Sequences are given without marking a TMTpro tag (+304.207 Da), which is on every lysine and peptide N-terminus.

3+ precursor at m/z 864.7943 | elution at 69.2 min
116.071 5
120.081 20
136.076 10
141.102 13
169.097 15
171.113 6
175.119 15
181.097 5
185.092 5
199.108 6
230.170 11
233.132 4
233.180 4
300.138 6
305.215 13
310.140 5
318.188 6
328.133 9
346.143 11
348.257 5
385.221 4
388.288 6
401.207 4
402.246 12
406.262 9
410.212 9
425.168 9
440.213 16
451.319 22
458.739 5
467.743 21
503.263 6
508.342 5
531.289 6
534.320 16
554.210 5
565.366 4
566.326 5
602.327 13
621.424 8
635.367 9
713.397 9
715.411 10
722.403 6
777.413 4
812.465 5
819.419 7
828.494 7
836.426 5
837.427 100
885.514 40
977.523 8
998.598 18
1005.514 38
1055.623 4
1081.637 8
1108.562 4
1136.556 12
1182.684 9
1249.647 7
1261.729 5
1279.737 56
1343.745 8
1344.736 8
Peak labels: 175.12 -> y1 +R | 402.25 -> y4 +AGV | 531.29 -> y5 +E | 602.33 -> y6 +A | 715.41 -> y7 +L | 828.49 -> y8 +L | 885.51 -> y9 +G | 998.60 -> y10 +I | 1343.75 -> y13 +PTM(ox) | 406.26 -> b1 +T | 534.32 -> b2 +Q | 635.37 -> b3 +T | 722.40 -> b4 +S | 837.43 -> b5 +D | 1005.51 -> b7 +PA | 1136.56 -> b8 +M | 1249.65 -> b9 +L | 385.22 -> y4-NH3 | 1081.64 -> y11-CH4SO | 1182.68 -> y12-CH4SO | 1279.74 -> y13-CH4SO | 819.42 -> b5-H2O | 977.52 -> a7 | 1108.56 -> a8 | 141.10 -> internal-PA-CO | 169.10 -> internal-PA | 171.11 -> internal-IG | 181.10 -> internal-PT-H2O | 199.11 -> internal-PT | 300.14 -> internal-PAM | 328.13 -> internal-PTM(ox)-H2O | 346.14 -> internal-PTM(ox) | 305.22 -> intact tag
Top hit: TQTSDPAMLPTM(ox)IGLLAEAGVR
Posterior probability: 0.99
Mods: oxidation on M12
Formula: C105[13C]7H191N27[15N]2O36S2
Monoisotopic mass: 2591.3624 Da
Precursor mass error: -0.5 ppm
Share of listed intensity explained: 68%
Cleavages seen: 16 of 21
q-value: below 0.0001
Protein: D-3-phosphoglycerate dehydrogenase (PHGDH, O43175)
Residues: 470-491
Residues whose order the peaks leave open: P6-A7, P10-M12, A19-V21

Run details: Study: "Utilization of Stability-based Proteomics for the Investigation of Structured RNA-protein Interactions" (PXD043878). The sample was sourced from Homo sapiens. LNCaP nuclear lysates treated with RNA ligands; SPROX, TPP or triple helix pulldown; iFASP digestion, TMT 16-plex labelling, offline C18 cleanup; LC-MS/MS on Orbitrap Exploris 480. Cleavage enzyme: trypsin. Which instrument and fragmentation? Orbitrap Exploris 480 and HCD.